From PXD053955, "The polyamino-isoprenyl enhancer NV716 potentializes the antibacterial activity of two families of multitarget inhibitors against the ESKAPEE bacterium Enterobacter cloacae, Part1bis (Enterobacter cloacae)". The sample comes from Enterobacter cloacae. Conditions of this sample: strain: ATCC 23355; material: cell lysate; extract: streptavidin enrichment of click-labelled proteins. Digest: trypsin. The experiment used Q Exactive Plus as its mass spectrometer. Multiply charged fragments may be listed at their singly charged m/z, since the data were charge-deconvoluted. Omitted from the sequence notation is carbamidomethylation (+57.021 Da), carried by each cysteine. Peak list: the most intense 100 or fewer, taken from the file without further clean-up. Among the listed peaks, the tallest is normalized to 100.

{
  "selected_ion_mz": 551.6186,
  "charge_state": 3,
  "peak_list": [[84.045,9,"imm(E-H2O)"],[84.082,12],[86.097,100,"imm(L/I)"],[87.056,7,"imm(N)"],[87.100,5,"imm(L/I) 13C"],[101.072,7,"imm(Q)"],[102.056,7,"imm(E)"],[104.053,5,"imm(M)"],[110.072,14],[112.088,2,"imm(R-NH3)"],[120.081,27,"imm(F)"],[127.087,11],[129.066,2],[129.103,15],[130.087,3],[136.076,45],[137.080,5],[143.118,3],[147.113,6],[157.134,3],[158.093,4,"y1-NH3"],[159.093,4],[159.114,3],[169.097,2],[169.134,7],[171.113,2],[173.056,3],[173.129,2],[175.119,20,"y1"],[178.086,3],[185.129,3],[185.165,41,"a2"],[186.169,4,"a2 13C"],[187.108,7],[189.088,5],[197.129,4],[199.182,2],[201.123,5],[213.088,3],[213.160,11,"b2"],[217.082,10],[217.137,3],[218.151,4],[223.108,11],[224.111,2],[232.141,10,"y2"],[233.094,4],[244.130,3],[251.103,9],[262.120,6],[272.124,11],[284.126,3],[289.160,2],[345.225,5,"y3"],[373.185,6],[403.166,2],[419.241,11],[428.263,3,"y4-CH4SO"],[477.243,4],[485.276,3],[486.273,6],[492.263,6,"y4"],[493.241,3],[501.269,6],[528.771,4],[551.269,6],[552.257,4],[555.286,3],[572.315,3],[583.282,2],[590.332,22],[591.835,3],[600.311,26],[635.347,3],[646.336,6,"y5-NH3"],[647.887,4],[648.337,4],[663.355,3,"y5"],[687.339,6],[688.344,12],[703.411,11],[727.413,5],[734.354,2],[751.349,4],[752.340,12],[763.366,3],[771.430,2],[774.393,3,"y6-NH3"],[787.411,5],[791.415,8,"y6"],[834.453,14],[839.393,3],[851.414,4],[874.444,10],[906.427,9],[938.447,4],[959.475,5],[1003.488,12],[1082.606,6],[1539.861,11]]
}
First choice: LVSEFNATQK[Carbamyl]M[Oxidation]IGR
Reliability: 0.75
Next best: none
Measured neutral mass: 1651.834 Da